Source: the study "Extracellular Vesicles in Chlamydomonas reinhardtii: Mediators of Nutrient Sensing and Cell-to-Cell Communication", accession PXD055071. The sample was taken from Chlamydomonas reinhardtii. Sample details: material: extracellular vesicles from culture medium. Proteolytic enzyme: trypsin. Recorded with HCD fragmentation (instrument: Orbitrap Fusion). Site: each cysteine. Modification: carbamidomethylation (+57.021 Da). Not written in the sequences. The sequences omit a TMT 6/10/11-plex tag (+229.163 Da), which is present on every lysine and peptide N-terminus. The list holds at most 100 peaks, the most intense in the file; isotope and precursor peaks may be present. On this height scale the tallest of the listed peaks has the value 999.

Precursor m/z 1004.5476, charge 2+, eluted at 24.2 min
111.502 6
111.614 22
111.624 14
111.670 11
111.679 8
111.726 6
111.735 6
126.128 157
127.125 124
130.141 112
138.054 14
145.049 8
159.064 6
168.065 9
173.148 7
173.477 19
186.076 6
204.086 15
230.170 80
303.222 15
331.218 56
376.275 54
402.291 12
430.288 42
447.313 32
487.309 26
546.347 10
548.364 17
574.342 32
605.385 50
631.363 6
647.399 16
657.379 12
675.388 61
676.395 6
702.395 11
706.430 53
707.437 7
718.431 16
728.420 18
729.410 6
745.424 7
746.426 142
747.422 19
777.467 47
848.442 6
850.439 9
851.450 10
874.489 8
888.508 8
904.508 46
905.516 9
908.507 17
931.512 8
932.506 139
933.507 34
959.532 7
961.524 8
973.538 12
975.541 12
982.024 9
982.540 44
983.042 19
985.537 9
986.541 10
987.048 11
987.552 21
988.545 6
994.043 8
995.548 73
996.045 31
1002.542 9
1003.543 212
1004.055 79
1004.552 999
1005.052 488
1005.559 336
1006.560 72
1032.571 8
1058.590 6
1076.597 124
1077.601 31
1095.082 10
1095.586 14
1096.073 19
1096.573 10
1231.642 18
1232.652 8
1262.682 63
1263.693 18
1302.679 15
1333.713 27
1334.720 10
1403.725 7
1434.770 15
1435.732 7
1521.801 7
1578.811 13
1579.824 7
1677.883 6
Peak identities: y1+ 376.28 | y2+ 447.31 | y3+ 548.36 | y4+ 605.39 | y5+ 706.43 | y6+ 777.47 | y7+ 908.51 | y9+ 1076.60 | y10+ 1262.68 | y11+ 1333.71 | y12+ 1434.77 | y13+ 1521.80 | y14+ 1578.81 | y15+ 1677.88 | b1+ 331.22 | b2+ 430.29 | b3+ 487.31 | b4+ 574.34 | b5+ 675.39 | b6+ 746.43 | b7+ 932.51 | b10+ 1231.64 | b11+ 1302.68 | b12+ 1403.73 | y8-H2O+ 987.55 | y9-H2O+ 1058.59 | b5-H2O+ 657.38 | b6-H2O+ 728.42 | b8-H2O+ 985.54 | a1+ 303.22 | a2+ 402.29 | a4+ 546.35 | a6+ 718.43 | a7+ 904.51 | precursor-H2O++ 995.55 | precursor++ 1004.55 | cleaved tag 230.17 | reporter 126.13 | reporter 127.13 | reporter 130.14 | b5+ M+1 676.40 | y5+ M+1 707.44 | a7+ M+1 905.52 | b7+ M+1 933.51 | b8-H2O+ M+1 986.54 | precursor-H2O++ M+1 996.05 | precursor++ M+1 1005.05 | precursor++ M+2 1005.56 | y9+ M+1 1077.60 | b10+ M+1 1232.65 | y10+ M+1 1263.69 | y11+ M+1 1334.72 | y14+ M+1 1579.82
Interpretation: TVGSTAWAPMATGTAK
Chance of being right: 99%
Mods: only the fixed ones | Share of listed intensity explained: 82% | Residues the ladder does not order: A8-P9